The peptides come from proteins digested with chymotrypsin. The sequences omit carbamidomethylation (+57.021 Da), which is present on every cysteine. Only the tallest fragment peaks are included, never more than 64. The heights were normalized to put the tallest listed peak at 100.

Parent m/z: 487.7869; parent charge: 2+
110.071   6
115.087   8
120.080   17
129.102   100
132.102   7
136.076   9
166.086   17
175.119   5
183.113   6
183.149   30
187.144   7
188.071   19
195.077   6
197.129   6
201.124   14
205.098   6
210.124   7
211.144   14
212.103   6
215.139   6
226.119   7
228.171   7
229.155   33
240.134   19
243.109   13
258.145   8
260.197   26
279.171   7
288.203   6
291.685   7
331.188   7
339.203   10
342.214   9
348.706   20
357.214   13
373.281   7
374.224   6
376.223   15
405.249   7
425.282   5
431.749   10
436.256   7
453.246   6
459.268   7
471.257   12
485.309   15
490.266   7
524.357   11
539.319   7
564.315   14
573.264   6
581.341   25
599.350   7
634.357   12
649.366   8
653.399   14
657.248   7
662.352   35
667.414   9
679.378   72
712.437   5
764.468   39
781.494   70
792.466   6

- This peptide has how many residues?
  It has 8 residues.

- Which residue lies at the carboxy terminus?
  Phenylalanine (F).

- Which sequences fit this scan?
  KEVKNPLF
Conf.: almost certain, 99%

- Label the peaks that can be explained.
  120.080 Imm-F, 166.086 y1, 240.134 b2-H2O, 258.145 b2, 279.171 y2, 339.203 b3-H2O, 342.214 internal VKN, 348.706 b6^2, 357.214 b3, 376.223 y3, 405.249 b7^2, 471.257 internal EVKN, 485.309 b4, 490.266 y4, 581.341 b5-H2O, 599.350 b5, 679.378 b6-NH3, 792.466 b7-NH3

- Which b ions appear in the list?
  b2, b3, b4, b5, b6 and b7.

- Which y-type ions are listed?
  y1, y2, y3 and y4.